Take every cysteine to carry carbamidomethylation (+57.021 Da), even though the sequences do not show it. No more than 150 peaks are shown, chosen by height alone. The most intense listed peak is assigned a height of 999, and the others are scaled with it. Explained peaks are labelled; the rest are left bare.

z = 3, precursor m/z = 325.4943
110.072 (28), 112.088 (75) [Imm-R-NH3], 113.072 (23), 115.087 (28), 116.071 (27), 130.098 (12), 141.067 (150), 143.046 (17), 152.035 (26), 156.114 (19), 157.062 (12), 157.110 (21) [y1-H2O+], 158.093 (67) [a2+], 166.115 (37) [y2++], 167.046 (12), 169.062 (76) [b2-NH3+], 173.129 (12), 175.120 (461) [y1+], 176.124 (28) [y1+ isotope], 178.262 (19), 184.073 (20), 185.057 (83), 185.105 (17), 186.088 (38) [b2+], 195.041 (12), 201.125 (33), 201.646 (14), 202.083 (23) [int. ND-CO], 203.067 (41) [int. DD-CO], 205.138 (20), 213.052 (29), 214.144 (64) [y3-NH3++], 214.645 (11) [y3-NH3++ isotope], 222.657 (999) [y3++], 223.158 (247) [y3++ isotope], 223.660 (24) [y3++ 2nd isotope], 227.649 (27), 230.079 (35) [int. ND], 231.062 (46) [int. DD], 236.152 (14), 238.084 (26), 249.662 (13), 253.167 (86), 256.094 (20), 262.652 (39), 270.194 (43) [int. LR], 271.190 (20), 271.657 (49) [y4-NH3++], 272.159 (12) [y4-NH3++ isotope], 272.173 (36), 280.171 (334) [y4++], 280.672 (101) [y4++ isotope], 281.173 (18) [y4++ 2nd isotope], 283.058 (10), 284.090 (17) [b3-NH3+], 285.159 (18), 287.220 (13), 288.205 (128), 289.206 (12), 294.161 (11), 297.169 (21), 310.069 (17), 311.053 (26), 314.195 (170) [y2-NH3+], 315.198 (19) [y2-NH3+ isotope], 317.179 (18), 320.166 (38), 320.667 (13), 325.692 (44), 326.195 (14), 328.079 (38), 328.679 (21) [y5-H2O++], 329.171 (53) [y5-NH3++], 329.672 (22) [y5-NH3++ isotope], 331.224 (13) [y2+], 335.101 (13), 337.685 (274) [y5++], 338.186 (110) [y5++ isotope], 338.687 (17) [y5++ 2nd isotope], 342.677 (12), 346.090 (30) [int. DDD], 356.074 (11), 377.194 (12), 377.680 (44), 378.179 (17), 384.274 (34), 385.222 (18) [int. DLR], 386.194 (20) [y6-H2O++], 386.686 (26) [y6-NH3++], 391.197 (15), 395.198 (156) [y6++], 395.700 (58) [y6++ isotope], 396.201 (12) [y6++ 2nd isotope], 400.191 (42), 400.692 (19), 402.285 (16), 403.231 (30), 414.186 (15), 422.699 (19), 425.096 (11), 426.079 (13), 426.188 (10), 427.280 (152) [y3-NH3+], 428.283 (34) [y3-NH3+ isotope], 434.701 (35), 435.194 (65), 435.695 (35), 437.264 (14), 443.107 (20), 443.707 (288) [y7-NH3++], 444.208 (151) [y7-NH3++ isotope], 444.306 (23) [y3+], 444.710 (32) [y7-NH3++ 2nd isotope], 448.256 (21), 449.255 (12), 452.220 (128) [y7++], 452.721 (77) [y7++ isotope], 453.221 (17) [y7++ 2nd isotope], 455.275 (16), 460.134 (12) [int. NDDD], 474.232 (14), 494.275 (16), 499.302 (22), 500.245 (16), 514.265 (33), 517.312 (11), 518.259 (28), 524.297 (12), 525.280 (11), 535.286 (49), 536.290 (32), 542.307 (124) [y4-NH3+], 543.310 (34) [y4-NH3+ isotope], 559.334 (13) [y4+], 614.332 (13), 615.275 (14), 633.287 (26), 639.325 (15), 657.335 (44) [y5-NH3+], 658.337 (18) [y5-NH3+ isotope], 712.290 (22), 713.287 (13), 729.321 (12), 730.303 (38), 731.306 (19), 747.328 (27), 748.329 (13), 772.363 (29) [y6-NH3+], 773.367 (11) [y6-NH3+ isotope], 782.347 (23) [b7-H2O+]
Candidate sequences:
1) ANDDDLRR: almost certain
Modified residues: none
Chemical formula: C37H63N15O16
Precursor error: +3.4 ppm
Matched intensity: 69%
Backbone bonds with an ion: 7 of 7
Protein match: Probable phosphoketolase (RHE_CH03442, Q2K4N7)
Protein positions: 222-229

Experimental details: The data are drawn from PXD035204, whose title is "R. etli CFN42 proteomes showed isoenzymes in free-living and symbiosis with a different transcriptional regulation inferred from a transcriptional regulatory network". The sample comes from Rhizobium etli CFN 42. Comparative proteomics of Rhizobium etli CFN42 grown free-living for 6 h in ammonium-succinate minimal medium versus bacteroids isolated from Phaseolus vulgaris nodules at 18 days post-inoculation. Protein profiles were used to identify condition-specific isoenzymes and to infer transcriptional regulatory networks for each state. Sample conditions: strain: CFN42; material: bacteroids from root nodules; setting: symbiosis with Phaseolus vulgaris; time: 18 days post-inoculation. Digested with trypsin. MS instrument: LTQ | fragmentation: HCD.